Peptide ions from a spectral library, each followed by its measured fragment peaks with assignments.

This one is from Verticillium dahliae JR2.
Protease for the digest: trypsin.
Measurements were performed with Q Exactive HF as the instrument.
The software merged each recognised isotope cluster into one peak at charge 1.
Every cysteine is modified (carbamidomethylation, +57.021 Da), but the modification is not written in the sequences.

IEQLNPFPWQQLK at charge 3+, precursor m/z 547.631
120.08 740 F immonium
125.07 31
129.07 26
129.10 104 y1-H2O
130.07 58
130.09 29 y1-NH3
133.09 413
136.08 111
147.11 38 y1
159.09 48 W immonium
167.57 29
175.12 50
177.11 61
183.11 48
183.15 44
185.13 29
187.14 29
197.13 39
199.18 237
201.12 39
215.14 54 a2
217.13 215
222.67 50
225.12 41 b2-H2O
227.10 40
227.18 48
228.13 101 int(LN)
229.15 55
240.10 52
242.15 130 int(QL)
243.13 113 b2
247.31 32
256.14 77 int(PW-CO)
284.14 118 int(PW)
287.15 37 int(WQ-CO)
315.14 27 int(WQ)
325.19 36 int(LNP)
356.19 61 int(QLN)
370.24 41 y3-H2O
371.19 237 b3
388.25 48 y3
412.20 195 int(PWQ)
443.20 31 int(WQQ)
484.28 110 b4
485.23 35 int(EQLN)
499.28 60 y4-NH3
516.31 50 y4
540.26 139 int(PWQQ)
553.30 42
581.30 64 b5-NH3
598.32 253 b5
652.31 99
653.34 51 int(PWQQL)
695.37 58 b6
702.39 66 y5
706.35 30
771.44 32
780.36 37
799.30 43
799.45 999 y6
973.51 41
1102.55 40
1346.39 77
1346.70 37
Posterior probability: 0.99